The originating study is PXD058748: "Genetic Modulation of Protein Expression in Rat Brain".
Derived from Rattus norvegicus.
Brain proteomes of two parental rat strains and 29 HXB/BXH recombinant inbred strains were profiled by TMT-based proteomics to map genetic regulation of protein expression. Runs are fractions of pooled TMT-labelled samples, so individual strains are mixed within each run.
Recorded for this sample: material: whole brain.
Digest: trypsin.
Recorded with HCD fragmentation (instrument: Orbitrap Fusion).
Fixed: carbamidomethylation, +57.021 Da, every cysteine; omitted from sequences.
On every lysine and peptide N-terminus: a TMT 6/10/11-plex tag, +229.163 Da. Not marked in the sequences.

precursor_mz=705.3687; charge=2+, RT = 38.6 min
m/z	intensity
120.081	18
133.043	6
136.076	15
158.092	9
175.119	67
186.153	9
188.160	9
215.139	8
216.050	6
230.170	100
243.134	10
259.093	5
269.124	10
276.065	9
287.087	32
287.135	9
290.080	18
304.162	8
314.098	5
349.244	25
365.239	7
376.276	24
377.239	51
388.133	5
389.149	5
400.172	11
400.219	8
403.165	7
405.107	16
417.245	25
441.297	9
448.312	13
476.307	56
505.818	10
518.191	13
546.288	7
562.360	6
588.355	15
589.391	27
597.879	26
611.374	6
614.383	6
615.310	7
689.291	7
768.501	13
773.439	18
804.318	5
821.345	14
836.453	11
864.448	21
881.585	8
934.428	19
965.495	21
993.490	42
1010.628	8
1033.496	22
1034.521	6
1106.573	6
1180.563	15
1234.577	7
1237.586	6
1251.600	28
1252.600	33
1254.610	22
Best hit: FVIDCEIER, very high, 99%
Mods: only the fixed ones
Formula: C59[13C]4H101N14[15N]O19S
Mass error: +0.4 ppm
Share of listed intensity explained: 64%
Bond coverage: 7 of 8
Protein: Glutamate receptor 4 (Gria4, P19493)
Position in protein: 209-217
Order not shown by the fragments: D4-C5
Explained peaks:
120.081	18	immonium F
133.043	6	immonium C(cam)
136.076	15	n/a
158.092	9	y1-NH3
175.119	67	y1
186.153	9	n/a
188.160	9	n/a
215.139	8	EI-CO internal
216.050	6	n/a
230.170	100	cleaved tag
243.134	10	EI internal
259.093	5	n/a
269.124	10	n/a
276.065	9	DC internal
287.087	32	n/a
287.135	9	y2-NH3
290.080	18	CE internal
304.162	8	y2
314.098	5	n/a
349.244	25	a1
365.239	7	n/a
376.276	24	n/a
377.239	51	b1
388.133	5	n/a
389.149	5	IDC internal
400.172	11	n/a
400.219	8	y3-NH3
403.165	7	CEI internal
405.107	16	DCE internal
417.245	25	y3
441.297	9	n/a
448.312	13	a2
476.307	56	b2
505.818	10	n/a
518.191	13	IDCE internal
546.288	7	y4
562.360	6	n/a
588.355	15	n/a
589.391	27	b3
597.879	26	n/a
611.374	6	n/a
614.383	6	n/a
615.310	7	n/a
689.291	7	y5-NH3
768.501	13	n/a
773.439	18	n/a
804.318	5	y6-NH3
821.345	14	y6
836.453	11	a5
864.448	21	b5
881.585	8	n/a
934.428	19	y7
965.495	21	a6
993.490	42	b6
1010.628	8	n/a
1033.496	22	y8
1034.521	6	n/a
1106.573	6	b7
1180.563	15	n/a
1234.577	7	n/a
1237.586	6	n/a
1251.600	28	n/a
1252.600	33	n/a
1254.610	22	n/a